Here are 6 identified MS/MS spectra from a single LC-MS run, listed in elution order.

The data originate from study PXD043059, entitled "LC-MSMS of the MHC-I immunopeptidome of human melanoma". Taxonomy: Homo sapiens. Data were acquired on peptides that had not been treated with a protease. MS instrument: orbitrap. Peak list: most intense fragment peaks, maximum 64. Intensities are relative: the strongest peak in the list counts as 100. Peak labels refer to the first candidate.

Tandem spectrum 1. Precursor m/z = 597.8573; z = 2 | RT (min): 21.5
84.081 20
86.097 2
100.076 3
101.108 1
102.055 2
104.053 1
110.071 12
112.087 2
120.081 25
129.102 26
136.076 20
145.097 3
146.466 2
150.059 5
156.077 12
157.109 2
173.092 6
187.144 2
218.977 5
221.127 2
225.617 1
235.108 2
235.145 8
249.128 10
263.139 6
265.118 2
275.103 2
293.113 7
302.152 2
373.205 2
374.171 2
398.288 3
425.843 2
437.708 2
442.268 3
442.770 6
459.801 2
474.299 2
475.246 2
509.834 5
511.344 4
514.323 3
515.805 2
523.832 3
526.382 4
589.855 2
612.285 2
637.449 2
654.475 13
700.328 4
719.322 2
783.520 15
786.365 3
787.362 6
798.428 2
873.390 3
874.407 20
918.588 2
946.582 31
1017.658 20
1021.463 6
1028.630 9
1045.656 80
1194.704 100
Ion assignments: 150.059 (y_1), 249.128 (y_2), 398.288 (b_3), 526.382 (b_4), 654.475 (b_5), 783.520 (b_6), 946.582 (b_7), 1045.656 (b_8), 637.449 (b_5-NH3), 1028.630 (b_8-NH3), 514.323 (b_8-H2O^2), 918.588 (a_7), 1017.658 (a_8), 1194.704 (p), 84.081 (immonium K-NH3), 86.097 (immonium L/I), 101.108 (immonium K), 102.055 (immonium E), 104.053 (immonium M), 112.087 (immonium R-NH3), 136.076 (immonium Y)
Assignment: RLKKKEYVM, 99%

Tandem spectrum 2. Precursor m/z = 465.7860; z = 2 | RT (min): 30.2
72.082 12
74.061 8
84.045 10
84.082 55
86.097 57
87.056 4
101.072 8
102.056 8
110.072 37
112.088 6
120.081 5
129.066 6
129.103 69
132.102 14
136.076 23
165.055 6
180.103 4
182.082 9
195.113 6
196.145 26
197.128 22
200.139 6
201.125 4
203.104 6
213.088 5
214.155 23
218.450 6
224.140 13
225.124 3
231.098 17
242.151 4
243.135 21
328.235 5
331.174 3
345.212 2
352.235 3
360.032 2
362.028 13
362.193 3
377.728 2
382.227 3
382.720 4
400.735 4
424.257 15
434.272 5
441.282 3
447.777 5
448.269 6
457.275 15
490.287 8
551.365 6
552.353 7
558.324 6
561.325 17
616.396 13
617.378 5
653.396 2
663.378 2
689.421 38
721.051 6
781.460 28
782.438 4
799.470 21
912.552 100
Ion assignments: 132.102 (y_1), 362.193 (y_3), 490.287 (y_4), 561.325 (y_5), 689.421 (y_6), 345.212 (y_6^2), 242.151 (b_2), 441.282 (b_4), 799.470 (b_7), 243.135 (y_2-H2O), 224.140 (b_2-H2O), 225.124 (b_2-NH3), 352.235 (b_3-H2O), 424.257 (b_4-NH3), 551.365 (b_5-H2O), 552.353 (b_5-NH3), 653.396 (b_6-NH3), 781.460 (b_7-H2O), 782.438 (b_7-NH3), 101.072 (a_1), 214.155 (a_2), 457.275 (p-NH3^2), 328.235 (int(KAK)), 74.061 (immonium T), 84.045 (immonium E-H2O), 84.082 (immonium K-NH3), 86.097 (immonium L/I), 102.056 (immonium E)
Assignment: QIKAKTEL, 99%

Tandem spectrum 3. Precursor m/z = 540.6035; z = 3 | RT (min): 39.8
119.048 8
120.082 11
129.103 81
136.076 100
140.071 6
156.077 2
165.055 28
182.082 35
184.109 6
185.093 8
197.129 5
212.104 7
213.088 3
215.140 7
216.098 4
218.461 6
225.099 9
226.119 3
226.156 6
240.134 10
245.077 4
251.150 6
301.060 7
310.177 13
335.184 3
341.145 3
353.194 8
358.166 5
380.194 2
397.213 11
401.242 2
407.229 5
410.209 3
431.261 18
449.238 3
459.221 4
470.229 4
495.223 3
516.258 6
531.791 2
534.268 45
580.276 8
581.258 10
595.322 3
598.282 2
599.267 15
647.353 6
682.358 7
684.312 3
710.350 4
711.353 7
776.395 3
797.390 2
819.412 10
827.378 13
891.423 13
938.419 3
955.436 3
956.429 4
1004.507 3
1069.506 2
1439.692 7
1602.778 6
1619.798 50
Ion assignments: 182.082 (y_1), 310.177 (y_2), 397.213 (y_3), 534.268 (y_4), 647.353 (y_5), 776.395 (y_6), 891.423 (y_7), 1004.507 (y_8), 516.258 (y_4-H2O), 212.104 (b_2-H2O), 213.088 (b_2-NH3), 341.145 (b_3-H2O), 470.229 (b_4-NH3), 598.282 (b_5-H2O), 599.267 (b_5-NH3), 827.378 (b_7-NH3), 955.436 (b_8-H2O), 956.429 (b_8-NH3), 1069.506 (b_9-NH3), 711.353 (b_12-NH3^2), 1619.798 (p), 225.099 (int(HS)), 245.077 (int(DE)), 251.150 (int(IH)), 335.184 (int(HSK-H2O)), 353.194 (int(HSK)), 380.194 (int(EIH)), 495.223 (int(DEIH)), 136.076 (immonium Y)
Assignment: QTEKEIDEIHSKY, 99%

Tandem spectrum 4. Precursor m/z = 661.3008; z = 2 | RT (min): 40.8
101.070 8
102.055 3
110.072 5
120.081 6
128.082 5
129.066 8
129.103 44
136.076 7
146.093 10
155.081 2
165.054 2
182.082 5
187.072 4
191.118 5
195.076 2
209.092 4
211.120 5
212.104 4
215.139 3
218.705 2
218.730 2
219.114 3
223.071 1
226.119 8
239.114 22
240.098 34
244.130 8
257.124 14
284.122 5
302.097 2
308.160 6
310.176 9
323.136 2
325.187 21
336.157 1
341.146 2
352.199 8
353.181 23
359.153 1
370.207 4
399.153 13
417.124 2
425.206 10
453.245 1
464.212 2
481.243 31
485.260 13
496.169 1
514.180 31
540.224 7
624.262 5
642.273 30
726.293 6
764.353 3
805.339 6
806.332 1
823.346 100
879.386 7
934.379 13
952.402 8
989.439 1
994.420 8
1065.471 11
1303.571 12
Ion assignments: 182.082 (y_1), 310.176 (y_2), 425.206 (y_3), 540.224 (y_4), 726.293 (y_6), 823.346 (y_7), 1065.471 (y_9), 257.124 (b_2), 370.207 (b_3), 805.339 (y_7-H2O), 934.379 (y_8-H2O), 239.114 (b_2-H2O), 240.098 (b_2-NH3), 352.199 (b_3-H2O), 353.181 (b_3-NH3), 481.243 (b_4-H2O), 764.353 (b_7-H2O), 879.386 (b_8-H2O), 994.420 (b_9-H2O), 101.070 (a_1), 155.081 (int(PG)), 187.072 (int(GE)), 244.130 (int(DK)), 284.122 (int(EPG)), 302.097 (int(GED)), 359.153 (int(DDK)), 399.153 (int(PGED)), 417.124 (int(GEDD)), 514.180 (int(PGEDD)), 642.273 (int(PGEDDK)), 102.055 (immonium E), 136.076 (immonium Y)
Assignment: QQIEPGEDDKY, 99%

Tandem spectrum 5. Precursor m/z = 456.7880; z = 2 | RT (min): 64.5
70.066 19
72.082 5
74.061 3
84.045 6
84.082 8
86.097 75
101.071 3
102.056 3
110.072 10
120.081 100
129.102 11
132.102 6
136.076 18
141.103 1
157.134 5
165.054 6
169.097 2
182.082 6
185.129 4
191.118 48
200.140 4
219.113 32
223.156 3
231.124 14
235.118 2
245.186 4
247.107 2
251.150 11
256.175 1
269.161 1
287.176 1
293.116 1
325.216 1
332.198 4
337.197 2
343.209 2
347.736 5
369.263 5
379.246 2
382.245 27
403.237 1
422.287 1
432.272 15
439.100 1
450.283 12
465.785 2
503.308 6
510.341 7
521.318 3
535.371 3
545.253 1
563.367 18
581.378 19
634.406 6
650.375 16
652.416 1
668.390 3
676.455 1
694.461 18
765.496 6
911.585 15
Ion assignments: 132.102 (y_1), 245.186 (y_2), 382.245 (y_3), 510.341 (y_4), 581.378 (y_5), 694.461 (y_6), 347.736 (y_6^2), 765.496 (y_7), 219.113 (b_2), 332.198 (b_3), 403.237 (b_4), 668.390 (b_6), 650.375 (b_6-H2O), 191.118 (a_2), 157.134 (int(AL-CO)), 185.129 (int(AL)), 200.140 (int(AK)), 223.156 (int(HL-CO)), 251.150 (int(HL)), 337.197 (int(AKH)), 379.246 (int(KHL)), 450.283 (int(LAKH)), 84.082 (immonium K-NH3), 86.097 (immonium L/I), 110.072 (immonium H), 120.081 (immonium F)
Assignment: FALAKHLI, 99%

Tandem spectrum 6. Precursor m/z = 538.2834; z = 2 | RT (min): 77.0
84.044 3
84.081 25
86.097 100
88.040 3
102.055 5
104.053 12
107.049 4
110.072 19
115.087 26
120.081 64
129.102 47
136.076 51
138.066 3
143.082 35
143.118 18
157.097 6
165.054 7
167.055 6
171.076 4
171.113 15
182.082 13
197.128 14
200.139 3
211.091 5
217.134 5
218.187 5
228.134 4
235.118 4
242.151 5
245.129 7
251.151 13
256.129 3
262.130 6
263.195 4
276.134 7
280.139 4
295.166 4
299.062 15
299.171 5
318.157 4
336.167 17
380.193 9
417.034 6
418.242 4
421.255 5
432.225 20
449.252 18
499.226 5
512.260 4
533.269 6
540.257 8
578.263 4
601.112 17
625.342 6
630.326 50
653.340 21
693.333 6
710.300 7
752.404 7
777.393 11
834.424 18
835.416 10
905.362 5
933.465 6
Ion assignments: 182.082 (y_1), 295.166 (y_2), 432.225 (y_3), 533.269 (y_4), 630.326 (y_5), 777.393 (y_6), 834.424 (y_7), 143.082 (b_2), 242.151 (b_3), 299.171 (b_4), 380.193 (y_6-H2O^2), 115.087 (a_2), 129.102 (int(VG-CO)), 143.118 (int(AV-CO)), 157.097 (int(VG)), 171.113 (int(AV)), 217.134 (int(FP-CO)), 228.134 (int(AVG)), 245.129 (int(FP)), 251.151 (int(HL)), 318.157 (int(PTH-H2O)), 336.167 (int(PTH)), 449.252 (int(PTHL)), 86.097 (immonium L/I), 110.072 (immonium H), 120.081 (immonium F), 136.076 (immonium Y)
Assignment: AAVGFPTHLY, 99%